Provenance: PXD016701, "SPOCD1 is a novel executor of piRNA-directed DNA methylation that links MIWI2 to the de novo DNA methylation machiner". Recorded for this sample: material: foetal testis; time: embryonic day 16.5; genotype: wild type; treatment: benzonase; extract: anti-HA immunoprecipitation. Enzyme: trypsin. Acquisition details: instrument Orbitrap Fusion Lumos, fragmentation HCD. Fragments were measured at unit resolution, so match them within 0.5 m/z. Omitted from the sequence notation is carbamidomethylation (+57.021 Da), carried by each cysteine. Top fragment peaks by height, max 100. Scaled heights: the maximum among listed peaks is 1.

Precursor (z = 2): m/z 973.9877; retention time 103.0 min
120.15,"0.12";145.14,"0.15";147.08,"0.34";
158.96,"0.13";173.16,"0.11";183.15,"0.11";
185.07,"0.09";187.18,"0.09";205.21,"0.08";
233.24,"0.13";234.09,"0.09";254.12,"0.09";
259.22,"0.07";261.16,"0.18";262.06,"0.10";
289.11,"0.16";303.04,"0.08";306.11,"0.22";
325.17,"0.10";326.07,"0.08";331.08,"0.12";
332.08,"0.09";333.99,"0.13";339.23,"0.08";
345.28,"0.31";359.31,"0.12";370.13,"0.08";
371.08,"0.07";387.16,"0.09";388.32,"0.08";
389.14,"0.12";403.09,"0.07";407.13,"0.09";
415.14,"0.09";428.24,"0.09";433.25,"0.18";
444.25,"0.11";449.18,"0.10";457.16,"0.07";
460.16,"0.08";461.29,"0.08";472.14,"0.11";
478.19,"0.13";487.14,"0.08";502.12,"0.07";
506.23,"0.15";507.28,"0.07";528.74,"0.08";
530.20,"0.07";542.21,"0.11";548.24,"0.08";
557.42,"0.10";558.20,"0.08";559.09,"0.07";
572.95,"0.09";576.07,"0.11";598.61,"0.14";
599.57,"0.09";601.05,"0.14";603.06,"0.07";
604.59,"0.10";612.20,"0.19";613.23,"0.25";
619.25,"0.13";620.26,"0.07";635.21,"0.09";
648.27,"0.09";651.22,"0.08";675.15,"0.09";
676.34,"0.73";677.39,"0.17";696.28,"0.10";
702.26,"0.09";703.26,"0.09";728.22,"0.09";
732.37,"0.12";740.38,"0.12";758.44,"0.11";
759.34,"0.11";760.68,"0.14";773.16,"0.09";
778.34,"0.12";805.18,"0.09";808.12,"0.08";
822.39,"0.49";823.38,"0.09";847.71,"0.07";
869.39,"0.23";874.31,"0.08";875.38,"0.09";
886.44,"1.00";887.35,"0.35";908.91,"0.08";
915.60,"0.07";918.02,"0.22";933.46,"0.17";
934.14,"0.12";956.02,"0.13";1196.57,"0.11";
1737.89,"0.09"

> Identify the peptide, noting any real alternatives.
WFGSDVLQQPLPSM(+15.99)PTK (0.99)

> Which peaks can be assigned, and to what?
120.15: Imm-F, 147.08: y1+, 306.11: a2+, 345.28: y3+, 460.16: b4-H2O+, 478.19: b4+, 676.34: y6+, 677.39: y6+ 13C, 869.39: y8-NH3+, 886.44: y8+, 887.35: y8+ 13C, 915.60: b8-H2O+, 933.46: b8+

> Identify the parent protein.
Eukaryotic translation initiation factor 4E transporter (Eif4enif1, Q9EST3), residues 956 to 972.